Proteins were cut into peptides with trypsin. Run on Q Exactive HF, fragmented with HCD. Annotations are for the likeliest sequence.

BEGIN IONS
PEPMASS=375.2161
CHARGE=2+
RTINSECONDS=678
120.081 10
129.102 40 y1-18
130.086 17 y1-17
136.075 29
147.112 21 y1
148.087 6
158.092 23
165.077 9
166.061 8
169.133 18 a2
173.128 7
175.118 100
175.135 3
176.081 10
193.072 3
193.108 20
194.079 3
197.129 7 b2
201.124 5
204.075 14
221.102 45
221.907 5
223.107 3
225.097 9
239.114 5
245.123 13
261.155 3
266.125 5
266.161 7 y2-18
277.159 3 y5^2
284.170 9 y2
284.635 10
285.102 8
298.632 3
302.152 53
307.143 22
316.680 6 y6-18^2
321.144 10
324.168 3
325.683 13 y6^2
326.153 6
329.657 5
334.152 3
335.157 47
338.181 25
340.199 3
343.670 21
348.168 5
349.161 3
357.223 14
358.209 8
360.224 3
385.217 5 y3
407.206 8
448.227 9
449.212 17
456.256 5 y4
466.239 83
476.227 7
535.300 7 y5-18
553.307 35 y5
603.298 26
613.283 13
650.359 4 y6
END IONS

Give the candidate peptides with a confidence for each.
VPPATHK
Confidence: 99%

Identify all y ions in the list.
y1, y2, y3, y4, y5 and y6.

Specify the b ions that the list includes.
b2.